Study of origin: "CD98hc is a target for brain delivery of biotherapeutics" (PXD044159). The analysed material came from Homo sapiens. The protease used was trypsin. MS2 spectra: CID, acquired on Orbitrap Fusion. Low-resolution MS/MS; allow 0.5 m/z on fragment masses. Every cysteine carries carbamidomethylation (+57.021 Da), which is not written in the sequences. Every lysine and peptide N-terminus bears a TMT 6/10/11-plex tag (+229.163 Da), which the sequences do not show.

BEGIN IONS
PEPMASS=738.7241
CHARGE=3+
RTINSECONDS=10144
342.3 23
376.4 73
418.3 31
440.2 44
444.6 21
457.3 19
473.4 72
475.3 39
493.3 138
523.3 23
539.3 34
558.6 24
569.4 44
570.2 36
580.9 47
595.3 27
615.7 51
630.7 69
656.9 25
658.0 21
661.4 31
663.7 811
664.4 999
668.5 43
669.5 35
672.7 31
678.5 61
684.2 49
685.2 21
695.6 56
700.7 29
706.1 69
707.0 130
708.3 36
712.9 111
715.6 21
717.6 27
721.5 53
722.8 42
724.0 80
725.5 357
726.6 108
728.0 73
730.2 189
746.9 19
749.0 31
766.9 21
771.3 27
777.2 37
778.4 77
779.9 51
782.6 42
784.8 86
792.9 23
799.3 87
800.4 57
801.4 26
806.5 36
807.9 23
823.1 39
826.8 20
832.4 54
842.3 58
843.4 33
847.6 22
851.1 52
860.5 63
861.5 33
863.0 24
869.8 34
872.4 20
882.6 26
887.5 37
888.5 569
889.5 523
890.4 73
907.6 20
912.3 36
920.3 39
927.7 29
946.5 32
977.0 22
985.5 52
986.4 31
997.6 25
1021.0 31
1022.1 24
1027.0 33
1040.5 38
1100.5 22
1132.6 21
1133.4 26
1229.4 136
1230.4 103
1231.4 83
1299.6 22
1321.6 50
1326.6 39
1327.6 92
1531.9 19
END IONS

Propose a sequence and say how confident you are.
ILLVGYPPFWDEDQHR (confidence 99%)

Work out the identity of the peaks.
440.2 [y3], 493.3 [y7++ or b7++], 569.4 [b3], 663.7 [y10++], 668.5 [b4], 684.2 [y5], 685.2 [y5 iso1], 725.5 [b5], 726.6 [b5 iso1], 799.3 [y6], 800.4 [y6 iso1], 888.5 [b6], 1132.6 [y8], 1229.4 [y9], 1230.4 [y9 iso1], 1326.6 [y10]

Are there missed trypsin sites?
None.

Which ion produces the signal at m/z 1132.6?
m/z 1132.6 represents y8, namely the last 8 residues (FWDEDQHR), charge 1+.